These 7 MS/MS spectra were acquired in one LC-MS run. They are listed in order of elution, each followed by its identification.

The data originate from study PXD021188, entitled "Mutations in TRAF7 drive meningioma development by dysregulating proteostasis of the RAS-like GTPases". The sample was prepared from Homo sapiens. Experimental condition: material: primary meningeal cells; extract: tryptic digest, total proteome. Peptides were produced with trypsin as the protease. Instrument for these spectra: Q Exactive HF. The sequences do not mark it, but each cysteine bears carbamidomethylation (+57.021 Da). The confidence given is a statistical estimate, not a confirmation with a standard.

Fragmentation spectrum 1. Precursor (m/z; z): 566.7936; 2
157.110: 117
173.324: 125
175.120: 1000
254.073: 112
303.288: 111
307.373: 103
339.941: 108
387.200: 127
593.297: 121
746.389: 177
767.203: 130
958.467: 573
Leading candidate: RALMHHPDR - 90%
Formula: C47H77N19O12S; Bonds covered: 2 of 8; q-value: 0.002; Order not fixed by the main ion series: R1-H6, P7-D8
Fragment assignments: 175.120 y1, 958.467 b8, 746.389 b6, 387.200 y3, 157.110 y1-H2O

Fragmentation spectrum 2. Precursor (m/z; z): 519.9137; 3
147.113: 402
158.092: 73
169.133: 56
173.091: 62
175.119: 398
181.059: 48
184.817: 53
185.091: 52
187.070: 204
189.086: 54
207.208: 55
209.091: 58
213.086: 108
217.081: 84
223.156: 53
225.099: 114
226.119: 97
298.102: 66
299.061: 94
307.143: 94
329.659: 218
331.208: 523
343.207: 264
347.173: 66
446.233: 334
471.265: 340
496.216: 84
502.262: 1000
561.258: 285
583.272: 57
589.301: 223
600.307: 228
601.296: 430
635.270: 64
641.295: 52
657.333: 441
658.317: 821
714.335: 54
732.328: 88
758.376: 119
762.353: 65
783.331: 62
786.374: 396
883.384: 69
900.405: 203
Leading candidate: RSVQEGENPDDGVR - 99%
Formula: C61H100N22O26; Bonds covered: 10 of 13; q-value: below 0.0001; Order not fixed by the main ion series: R1-V3, G12-V13
Fragment assignments: 658.317 y6, 331.208 y3, 657.333 b6, 175.119 y1, 786.374 b7, 471.265 b4, 446.233 y4, 561.258 y5, 343.207 b3, 600.307 b5, 329.659 y6 2+, 187.070 int EG, 900.405 b8, 758.376 a7, 213.086 int PD, 158.092 y1-NH3, 883.384 b8-NH3, 185.091 int PD-CO, 641.295 y6-NH3

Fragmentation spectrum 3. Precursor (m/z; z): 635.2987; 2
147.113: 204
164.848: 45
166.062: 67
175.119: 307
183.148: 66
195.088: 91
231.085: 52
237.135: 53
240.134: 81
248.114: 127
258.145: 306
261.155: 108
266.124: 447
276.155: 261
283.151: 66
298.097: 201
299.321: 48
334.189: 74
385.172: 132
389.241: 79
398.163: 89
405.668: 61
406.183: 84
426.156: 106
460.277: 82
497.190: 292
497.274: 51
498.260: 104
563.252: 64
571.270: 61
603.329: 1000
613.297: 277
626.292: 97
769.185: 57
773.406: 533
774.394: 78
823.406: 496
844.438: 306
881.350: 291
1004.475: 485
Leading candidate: AGHCAPSEAIEK - 99%
Formula: C52H84N16O19S; Bonds covered: 8 of 11; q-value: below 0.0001; Order not fixed by the main ion series: A1-G2, P6-E8
Fragment assignments: 773.406 y7, 1004.475 y9, 266.124 b3, 844.438 y8, 258.145 y2-H2O, 497.190 b5, 881.350 b9, 276.155 y2, 147.113 y1, 298.097 int HC, 385.172 int APSE, 248.114 b3-H2O, 426.156 b4, 498.260 int PSEAI, 626.292 prec-H2O 2+, 195.088 int GH, 398.163 a4, 460.277 y4, 389.241 y3, 405.668 b8 2+, 571.270 y10 2+

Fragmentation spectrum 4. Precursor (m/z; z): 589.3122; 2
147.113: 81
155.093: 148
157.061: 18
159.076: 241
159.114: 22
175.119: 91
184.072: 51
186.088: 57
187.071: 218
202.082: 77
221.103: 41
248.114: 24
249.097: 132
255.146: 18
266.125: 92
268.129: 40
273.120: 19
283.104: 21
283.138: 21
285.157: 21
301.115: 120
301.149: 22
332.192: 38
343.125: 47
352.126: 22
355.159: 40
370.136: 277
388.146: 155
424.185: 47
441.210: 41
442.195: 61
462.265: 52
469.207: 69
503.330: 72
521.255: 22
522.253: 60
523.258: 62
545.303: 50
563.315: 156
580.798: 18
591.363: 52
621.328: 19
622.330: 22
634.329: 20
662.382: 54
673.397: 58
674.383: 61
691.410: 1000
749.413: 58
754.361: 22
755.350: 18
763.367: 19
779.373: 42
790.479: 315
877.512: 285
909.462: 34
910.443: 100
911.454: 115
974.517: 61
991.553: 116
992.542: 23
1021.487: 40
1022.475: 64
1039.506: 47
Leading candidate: DANSVTSSLRK - 99%
Formula: C47H84N16O19; Bonds covered: 6 of 10; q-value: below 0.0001; Order not fixed by the main ion series: D1-A2, T6-S7, S8-R10
Fragment assignments: 691.410 y6, 790.479 y7, 877.512 y8, 370.136 b4-H2O, 159.076 a2, 187.071 b2, 388.146 b4, 301.115 b3, 991.553 y9, 147.113 y1, 202.082 int NS, 503.330 y4, 469.207 b5-H2O, 674.383 y6-NH3, 673.397 y6-H2O, 186.088 int AN, 184.072 int NS-H2O, 301.149 int NSV, 283.138 int NSV-H2O, 283.104 b3-H2O, 273.120 a3, 580.798 prec-NH3 2+

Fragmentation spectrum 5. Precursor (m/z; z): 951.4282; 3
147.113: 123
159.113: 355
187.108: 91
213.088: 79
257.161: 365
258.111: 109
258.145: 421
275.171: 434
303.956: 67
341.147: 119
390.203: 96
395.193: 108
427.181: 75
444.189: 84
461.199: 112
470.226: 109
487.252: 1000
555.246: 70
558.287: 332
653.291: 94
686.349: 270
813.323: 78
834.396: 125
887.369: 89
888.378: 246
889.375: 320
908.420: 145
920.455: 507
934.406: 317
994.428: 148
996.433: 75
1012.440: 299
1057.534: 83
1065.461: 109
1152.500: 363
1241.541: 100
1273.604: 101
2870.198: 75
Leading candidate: SVEDVRPHHTDANNQSACFEAPDQK - 99%
Formula: C117H178N38O44S; Bonds covered: 14 of 24; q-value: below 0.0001; Order not fixed by the main ion series: S1-V2, E3-R6, P7-H8, T10-D11, A12-Q15, F19-E20
Fragment assignments: 487.252 y4, 920.455 b8, 275.171 y2, 258.145 y2-NH3, 257.161 y2-H2O, 1152.500 y10, 159.113 a2, 558.287 y5, 889.375 y16-H2O 2+, 686.349 b6, 994.428 y8, 834.396 y7, 147.113 y1, 341.147 int PDQ, 470.226 y4-NH3, 1065.461 y9, 1273.604 b11, 390.203 y3, 187.108 b2, 1057.534 b9, 213.088 int PD

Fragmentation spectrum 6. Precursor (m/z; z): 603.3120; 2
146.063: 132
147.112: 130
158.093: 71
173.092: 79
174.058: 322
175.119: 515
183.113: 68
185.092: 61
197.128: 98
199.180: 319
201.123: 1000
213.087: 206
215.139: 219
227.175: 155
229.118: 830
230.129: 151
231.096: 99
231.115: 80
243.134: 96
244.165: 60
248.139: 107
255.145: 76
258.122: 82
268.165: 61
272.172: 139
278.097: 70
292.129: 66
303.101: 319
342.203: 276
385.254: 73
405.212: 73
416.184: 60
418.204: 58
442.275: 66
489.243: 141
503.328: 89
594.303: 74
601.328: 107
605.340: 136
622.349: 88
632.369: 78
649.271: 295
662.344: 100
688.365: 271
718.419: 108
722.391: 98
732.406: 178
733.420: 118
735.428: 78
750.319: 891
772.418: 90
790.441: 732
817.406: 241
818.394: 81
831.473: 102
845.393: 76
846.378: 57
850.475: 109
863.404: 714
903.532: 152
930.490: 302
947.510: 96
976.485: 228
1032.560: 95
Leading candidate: (+42.01)-MEIGTEISRK - 95%
Formula: C50H88N14O18S; Bonds covered: 7 of 9; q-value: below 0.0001; Order not fixed by the main ion series: I7-R9
Fragment assignments: 790.441 y7, 174.058 b1, 303.101 b2, 903.532 y8, 146.063 a1, 147.112 y1, 733.420 y6, 1032.560 y9, 503.328 y4, 632.369 y5, 594.303 prec-H2O 2+, 416.184 b3
Probable co-eluting peptide: QFLESSELPR/2 at m/z 603.31, with 175.119 y1, 272.172 y2, 385.254 y3, 601.328 y5, 688.365 y6, 817.406 y7, 930.490 y8

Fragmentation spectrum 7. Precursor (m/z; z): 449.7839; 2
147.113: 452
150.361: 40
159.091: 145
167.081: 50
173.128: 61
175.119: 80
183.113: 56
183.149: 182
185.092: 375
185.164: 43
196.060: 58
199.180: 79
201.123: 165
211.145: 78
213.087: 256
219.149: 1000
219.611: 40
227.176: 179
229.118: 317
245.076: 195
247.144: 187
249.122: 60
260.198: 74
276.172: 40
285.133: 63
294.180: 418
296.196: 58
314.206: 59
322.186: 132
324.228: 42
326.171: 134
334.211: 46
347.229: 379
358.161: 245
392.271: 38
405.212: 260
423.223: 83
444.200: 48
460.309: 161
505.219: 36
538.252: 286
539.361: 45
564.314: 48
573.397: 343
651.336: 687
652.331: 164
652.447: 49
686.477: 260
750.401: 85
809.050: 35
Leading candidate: (-17.03)-QTLTVLIK - 95%
Formula: C42H75N9O12; Bonds covered: 4 of 7; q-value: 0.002; Order not fixed by the main ion series: Q1-T2, T4-L6
Fragment assignments: 147.113 y1, 185.092 a2, 573.397 y5, 686.477 y6, 213.087 b2, 326.171 b3, 260.198 y2, 314.206 int LTV, 196.060 b2-NH3, 296.196 int LTV-H2O